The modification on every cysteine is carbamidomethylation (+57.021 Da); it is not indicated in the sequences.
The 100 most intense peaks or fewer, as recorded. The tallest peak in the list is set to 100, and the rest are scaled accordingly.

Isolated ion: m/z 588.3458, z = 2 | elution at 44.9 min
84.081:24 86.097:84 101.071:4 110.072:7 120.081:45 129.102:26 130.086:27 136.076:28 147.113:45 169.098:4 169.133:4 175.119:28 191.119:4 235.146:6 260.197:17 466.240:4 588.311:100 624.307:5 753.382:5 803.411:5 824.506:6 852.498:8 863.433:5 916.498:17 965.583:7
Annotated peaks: 147.113 (y1) | 260.197 (y2) | 803.411 (b7) | 916.498 (b8) | 129.102 (y1-H2O) | 130.086 (y1-NH3) | 852.498 (b8-CH4SO) | 965.583 (b9-CH4SO) | 84.081 (immonium K-NH3) | 86.097 (immonium L/I)
Candidates:
  GREIM(+15.99)LSLLK: fairly confident, 90%
Modifications: oxidation on M5
Elemental formula: C51H94N14O15S
Theoretical neutral mass: 1174.6744 Da
Share of listed intensity explained: 50%
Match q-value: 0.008
Observed mass: 1174.677 Da
Order taken from the database: G1-S7

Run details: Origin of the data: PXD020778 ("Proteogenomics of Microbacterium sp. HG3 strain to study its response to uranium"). Organism(s): Microbacterium sp. Sample conditions: strain: HG3. Cleavage enzyme: trypsin. Measured on Q Exactive HF.